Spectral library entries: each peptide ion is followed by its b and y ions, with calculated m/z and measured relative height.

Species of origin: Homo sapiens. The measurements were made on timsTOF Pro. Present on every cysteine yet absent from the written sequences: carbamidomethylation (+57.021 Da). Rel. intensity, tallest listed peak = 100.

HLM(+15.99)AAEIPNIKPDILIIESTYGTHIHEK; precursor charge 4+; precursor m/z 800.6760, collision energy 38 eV
(251.15,28) b2
(276.16,27) y2
(411.22,38) y7++
(413.21,22) y3
(526.30,64) y4
(540.26,26) b5
(543.27,25) y9++
(586.79,38) y10++
(617.83,27) b11++
(651.31,28) y11++
(663.36,28) y5
(666.36,21) b12++
(669.30,100) b6
(707.85,30) y12++
(723.87,27) b13++
(764.40,15) y6
(780.42,26) b14++
(782.39,73) b7
(820.94,31) y14++
(821.43,32) y7
(836.96,40) b15++
(877.48,19) y15++
(893.50,28) b16++
(950.04,21) b17++
(983.52,45) y17++
(984.49,23) y8
(993.48,15) b9
(1047.57,25) y18++
(1085.54,25) y9
(1106.57,5) b10
(1172.57,4) y10
(1209.66,18) y21++
(1301.61,9) y11
(1414.70,13) y12

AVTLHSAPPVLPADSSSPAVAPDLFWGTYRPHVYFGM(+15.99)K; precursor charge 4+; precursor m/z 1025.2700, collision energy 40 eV
(389.22,60) b8++
(437.74,91) b9++
(487.28,63) b10++
(498.24,91) y4
(543.82,40) b11++
(592.35,76) b12++
(609.34,43) b6
(661.30,57) y5
(680.37,44) b7
(685.38,78) b14++
(728.89,45) b15++
(772.41,34) b16++
(777.43,51) b8
(815.93,70) b17++
(864.45,20) b18++
(949.50,18) b20++
(973.55,83) b10
(1033.55,44) b22++
(1065.52,73) y17++
(1086.63,57) b11
(1101.04,100) y18++
(1150.57,55) y19++
(1150.58,37) y9
(1234.61,50) y21++
(1278.13,59) y22++
(1321.65,53) y23++
(1422.68,49) y25++
(1458.19,61) y26++
(1506.72,23) y27++

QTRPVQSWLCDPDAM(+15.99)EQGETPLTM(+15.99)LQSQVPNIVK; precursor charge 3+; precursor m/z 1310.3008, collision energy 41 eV
(570.36,63) y5
(582.34,48) b5
(669.43,10) y6
(792.44,31) y14++
(797.43,74) b7
(965.92,94) b16++
(983.51,28) b8
(1012.58,11) y9
(1064.55,81) y19++
(1122.99,82) b19++
(1173.51,60) b20++
(1173.59,44) y21++
(1279.63,26) y23++
(1329.10,100) b23++
(1371.65,32) b11
(1417.16,59) y25++
(1473.70,28) y26++
(1583.88,38) y14

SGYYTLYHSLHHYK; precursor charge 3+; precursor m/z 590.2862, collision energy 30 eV
(308.12,17) b3
(310.18,32) y2
(349.19,27) y5++
(392.71,25) y6++
(447.24,12) y3
(461.24,26) y7++
(471.19,14) b4
(542.77,22) y8++
(584.29,17) y4
(593.28,19) b10++
(599.31,21) y9++
(649.84,100) y10++
(685.32,12) b6
(697.38,9) y5
(730.34,13) b12++
(731.37,47) y11++
(784.41,19) y6
(812.90,26) y12++
(841.41,50) y13++
(921.47,52) y7
(985.44,16) b8
(1084.53,9) y8
(1197.62,9) y9